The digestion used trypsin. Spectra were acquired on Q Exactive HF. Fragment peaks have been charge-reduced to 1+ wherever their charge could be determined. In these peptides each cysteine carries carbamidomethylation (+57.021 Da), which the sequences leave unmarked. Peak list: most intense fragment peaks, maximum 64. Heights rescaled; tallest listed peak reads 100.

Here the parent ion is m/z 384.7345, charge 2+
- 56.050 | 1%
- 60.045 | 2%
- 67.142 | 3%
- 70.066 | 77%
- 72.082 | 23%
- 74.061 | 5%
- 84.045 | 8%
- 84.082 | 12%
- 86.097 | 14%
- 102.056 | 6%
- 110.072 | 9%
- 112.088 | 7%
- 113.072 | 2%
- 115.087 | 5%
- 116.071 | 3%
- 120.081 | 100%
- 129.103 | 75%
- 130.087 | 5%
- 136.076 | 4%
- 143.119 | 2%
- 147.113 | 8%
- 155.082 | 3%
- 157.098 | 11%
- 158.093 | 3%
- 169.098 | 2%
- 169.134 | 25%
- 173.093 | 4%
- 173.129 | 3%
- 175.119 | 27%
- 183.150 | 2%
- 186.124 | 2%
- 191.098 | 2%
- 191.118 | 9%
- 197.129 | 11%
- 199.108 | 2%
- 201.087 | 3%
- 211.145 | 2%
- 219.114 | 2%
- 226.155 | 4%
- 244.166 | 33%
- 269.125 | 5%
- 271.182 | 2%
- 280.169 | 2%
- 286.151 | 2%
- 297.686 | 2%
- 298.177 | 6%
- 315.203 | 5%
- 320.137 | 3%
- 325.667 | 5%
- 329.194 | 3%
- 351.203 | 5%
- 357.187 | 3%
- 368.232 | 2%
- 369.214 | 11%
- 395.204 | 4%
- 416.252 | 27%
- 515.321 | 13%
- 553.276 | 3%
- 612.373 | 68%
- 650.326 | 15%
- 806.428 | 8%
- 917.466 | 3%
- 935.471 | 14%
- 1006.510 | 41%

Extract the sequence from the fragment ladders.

The precursor sits at m/z 384.7345 with charge 2+, so the neutral mass is 767.454 Da.

y ions in order from the C-terminus, measured from water plus a proton (19.018):
y1 147.113: +128.095 = K
y2 244.166: +97.053 = P
y3 315.203: +71.037 = A
y4 416.252: +101.049 = T
y5 515.321: +99.069 = V
y6 612.373: +97.052 = P
MH+ minus the last y ion: 156.09 = possibly R, or G + V (order not shown)

Combined: <gap 156.09>PVTAPK. These steps give only the mass of each gap.

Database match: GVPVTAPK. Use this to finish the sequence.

156.09 = GV (calculated 156.090)
Whole peptide: calculated 767.454 Da, measured 767.454.

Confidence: very strong
Assigned peaks: P immonium = 70.066, V immonium = 72.082, T immonium = 74.061, K-NH3 immonium = 84.082, a2 = 129.103, y1-NH3 = 130.087, y1 = 147.113, int. TA-H2O = 155.082, b2 = 157.098, int. AP = 169.098, int. VP-CO = 169.134, int. TA = 173.093, int. VP = 197.129, a3 = 226.155, y2 = 244.166, y6-H2O 2+ = 297.686, y3-NH3 = 298.177, y3 = 315.203, int. PVTA = 369.214, y4 = 416.252, y5 = 515.321, y6 = 612.373